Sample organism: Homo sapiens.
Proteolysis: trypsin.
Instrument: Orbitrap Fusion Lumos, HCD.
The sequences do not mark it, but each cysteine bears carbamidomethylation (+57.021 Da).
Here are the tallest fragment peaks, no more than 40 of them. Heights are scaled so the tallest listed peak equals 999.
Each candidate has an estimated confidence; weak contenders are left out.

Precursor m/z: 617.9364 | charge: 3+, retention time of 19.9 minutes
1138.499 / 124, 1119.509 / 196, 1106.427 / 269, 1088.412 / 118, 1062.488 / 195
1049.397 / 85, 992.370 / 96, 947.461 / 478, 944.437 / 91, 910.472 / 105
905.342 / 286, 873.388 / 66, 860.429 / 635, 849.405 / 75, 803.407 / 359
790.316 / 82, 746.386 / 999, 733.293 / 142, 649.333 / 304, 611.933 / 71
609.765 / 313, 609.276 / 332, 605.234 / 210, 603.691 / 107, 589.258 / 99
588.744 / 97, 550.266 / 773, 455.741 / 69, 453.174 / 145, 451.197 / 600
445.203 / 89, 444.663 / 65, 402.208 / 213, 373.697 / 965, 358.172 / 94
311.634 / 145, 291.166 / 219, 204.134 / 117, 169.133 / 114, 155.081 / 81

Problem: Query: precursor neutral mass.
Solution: The value is 1850.787 Da, the product of (m/z − 1.00728) and 3.

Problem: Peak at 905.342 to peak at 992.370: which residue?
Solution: The residue mass of serine (S) is 87.032, which matches the gap of 87.028.

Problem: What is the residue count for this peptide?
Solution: 19 residues long.

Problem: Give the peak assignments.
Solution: {"204.134": "y(2)+", "291.166": "y(3)+", "451.197": "y(4)+", "550.266": "y(5)+", "649.333": "y(6)+", "746.386": "y(7)+", "373.697": "y(7)++", "803.407": "y(8)+", "402.208": "y(8)++", "860.429": "y(9)+", "947.461": "y(10)+", "1062.488": "y(11)+", "1119.509": "y(12)+", "358.172": "b(4)+", "445.203": "b(5)+", "605.234": "b(6)+", "733.293": "b(7)+", "790.316": "b(8)+", "905.342": "b(9)+", "453.174": "b(9)++", "992.370": "b(10)+", "1049.397": "b(11)+", "444.663": "b(9)-NH3++", "1088.412": "b(12)-H2O+", "611.933": "precursor-H2O+++", "155.081": "internal GP"}

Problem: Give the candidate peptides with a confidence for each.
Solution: GGKDSCQGDSGGPVVCSGK (confidence 99%)

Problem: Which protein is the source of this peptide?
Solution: Serine protease 1 (PRSS1, P00760, Bos taurus), residues 191 to 209.

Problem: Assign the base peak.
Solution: The m/z 746.386 peak is y(7)+, meaning the last 7 residues (PVVCSGK), charge 1+.

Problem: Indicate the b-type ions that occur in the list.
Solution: b4, b5, b6, b7, b8, b9, b10 and b11.

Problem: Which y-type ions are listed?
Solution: y2, y3, y4, y5, y6, y7, y8, y9, y10, y11 and y12.